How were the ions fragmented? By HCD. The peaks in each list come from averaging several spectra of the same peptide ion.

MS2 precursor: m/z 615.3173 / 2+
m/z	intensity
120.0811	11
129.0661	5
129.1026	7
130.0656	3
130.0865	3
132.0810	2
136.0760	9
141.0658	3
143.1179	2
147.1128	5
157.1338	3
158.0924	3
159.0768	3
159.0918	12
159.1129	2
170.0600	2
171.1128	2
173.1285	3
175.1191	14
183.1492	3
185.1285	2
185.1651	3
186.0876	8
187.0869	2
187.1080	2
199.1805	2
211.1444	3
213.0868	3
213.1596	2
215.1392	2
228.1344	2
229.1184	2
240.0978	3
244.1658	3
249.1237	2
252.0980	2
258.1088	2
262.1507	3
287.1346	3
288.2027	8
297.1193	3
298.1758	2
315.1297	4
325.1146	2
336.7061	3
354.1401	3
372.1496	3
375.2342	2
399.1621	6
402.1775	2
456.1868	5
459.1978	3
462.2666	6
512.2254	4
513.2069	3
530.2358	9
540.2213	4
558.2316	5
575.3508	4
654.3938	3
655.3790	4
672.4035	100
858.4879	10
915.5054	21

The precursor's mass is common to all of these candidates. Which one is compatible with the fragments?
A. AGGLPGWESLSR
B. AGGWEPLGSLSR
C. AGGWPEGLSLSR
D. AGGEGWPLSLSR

D; AGGEGWPLSLSR. In terms of matched b and y ions, the counts are 6 for A, 7 for B, 8 for C and 14 for D.

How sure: 0.99
Fragment annotation: y6 672.4035, y8 915.5054, y1 175.1191, imm. W 159.0918, y7 858.4879, a6 530.2358, b3 186.0876, y4 462.2666, b2 129.0661, b6 558.2316, y6-NH3 655.3790, y5 575.3508, b6-H2O 540.2213, b4 315.1297, internal-PL-CO 183.1492, y6++ 336.7061, a4 287.1346, y2 262.1507, b4-H2O 297.1193, y6-H2O 654.3938, b5-H2O 354.1401, internal-PL 211.1444, a3 158.0924, b5 372.1496, y3 375.2342, internal-PLS 298.1758